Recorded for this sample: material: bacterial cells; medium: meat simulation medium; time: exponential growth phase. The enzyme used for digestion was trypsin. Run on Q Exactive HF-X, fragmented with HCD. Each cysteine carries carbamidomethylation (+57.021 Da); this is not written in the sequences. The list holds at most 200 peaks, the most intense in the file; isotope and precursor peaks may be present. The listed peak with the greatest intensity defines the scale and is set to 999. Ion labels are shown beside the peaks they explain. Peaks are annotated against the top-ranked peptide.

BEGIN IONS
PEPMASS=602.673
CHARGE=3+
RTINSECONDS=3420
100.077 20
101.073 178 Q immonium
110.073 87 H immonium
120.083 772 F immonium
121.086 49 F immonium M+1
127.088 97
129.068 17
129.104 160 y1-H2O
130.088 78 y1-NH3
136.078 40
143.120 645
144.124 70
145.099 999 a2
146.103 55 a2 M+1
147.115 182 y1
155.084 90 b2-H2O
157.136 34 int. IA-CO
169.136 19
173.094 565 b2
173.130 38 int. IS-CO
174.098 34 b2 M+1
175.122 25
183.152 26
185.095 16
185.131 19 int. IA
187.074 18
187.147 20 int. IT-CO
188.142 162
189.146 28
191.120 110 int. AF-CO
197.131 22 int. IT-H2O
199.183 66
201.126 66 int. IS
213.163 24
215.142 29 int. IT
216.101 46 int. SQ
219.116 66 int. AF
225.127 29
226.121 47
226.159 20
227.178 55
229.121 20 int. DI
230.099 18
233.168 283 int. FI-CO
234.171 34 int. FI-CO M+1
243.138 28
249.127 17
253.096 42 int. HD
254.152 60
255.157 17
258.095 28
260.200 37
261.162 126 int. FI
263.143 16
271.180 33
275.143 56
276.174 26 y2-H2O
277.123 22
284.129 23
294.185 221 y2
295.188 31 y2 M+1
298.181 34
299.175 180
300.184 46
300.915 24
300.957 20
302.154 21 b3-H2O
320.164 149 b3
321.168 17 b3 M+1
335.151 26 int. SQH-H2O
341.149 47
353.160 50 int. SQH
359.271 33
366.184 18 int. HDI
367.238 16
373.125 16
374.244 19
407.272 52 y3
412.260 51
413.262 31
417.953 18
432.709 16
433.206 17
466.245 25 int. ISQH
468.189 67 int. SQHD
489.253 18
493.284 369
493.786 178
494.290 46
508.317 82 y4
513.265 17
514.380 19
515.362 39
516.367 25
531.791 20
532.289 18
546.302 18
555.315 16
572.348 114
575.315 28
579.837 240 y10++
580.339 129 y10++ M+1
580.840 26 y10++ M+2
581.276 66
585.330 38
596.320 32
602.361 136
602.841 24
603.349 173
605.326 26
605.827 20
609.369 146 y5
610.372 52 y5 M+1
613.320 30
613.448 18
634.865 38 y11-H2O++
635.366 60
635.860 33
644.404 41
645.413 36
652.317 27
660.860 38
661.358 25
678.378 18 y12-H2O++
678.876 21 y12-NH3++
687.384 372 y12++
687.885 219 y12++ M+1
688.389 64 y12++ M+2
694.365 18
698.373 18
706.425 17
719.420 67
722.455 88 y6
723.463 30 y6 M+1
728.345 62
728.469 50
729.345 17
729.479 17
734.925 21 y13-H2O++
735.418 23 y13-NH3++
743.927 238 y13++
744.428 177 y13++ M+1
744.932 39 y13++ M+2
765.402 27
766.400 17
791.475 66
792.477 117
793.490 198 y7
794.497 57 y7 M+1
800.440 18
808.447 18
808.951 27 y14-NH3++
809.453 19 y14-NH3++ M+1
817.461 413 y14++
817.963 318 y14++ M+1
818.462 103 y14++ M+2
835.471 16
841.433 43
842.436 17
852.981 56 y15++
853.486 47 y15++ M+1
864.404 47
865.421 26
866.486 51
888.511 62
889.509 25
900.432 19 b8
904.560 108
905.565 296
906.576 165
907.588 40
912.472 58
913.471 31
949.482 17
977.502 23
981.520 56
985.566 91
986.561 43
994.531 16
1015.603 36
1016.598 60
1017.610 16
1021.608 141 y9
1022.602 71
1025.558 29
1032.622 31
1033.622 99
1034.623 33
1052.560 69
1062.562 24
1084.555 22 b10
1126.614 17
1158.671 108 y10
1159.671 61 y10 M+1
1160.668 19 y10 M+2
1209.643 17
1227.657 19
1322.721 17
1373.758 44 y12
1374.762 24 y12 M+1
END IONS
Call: TAFISQHDIAITTLFK (confidence 99%)
Modified residues: none
Calculated monoisotopic mass: 1804.9723 Da
Backbone bonds with an ion: 14 of 15
Source protein: ATP-binding cassette domain-containing protein (RAK27_02555, A0AAW9JV58)
Organism: Carnobacterium maltaromaticum
Residues whose order the peaks leave open: S5-Q6